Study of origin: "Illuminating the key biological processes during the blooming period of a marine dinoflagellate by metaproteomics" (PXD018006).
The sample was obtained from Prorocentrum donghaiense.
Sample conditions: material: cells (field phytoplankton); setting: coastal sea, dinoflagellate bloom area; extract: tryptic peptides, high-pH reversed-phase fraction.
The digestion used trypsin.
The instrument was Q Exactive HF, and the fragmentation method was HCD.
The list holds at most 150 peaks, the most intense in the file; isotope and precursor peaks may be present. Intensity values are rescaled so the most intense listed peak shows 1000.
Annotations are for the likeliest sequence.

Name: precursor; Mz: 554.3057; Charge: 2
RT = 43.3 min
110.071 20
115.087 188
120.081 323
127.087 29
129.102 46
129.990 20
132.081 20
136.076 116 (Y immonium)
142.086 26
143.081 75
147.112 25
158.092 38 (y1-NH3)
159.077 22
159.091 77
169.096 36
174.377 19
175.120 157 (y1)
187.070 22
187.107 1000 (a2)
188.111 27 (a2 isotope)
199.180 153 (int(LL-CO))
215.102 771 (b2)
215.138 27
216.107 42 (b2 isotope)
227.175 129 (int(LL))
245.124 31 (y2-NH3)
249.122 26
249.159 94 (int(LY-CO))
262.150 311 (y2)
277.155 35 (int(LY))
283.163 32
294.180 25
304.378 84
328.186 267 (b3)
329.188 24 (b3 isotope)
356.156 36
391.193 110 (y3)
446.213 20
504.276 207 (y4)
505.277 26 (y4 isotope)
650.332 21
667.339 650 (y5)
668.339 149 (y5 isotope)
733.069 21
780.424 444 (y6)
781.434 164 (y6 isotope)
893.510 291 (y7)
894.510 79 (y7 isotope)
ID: DVLLYLESR (prob. 0.99)
Elemental formula: C50H82N12O16 | Explained intensity: 81% | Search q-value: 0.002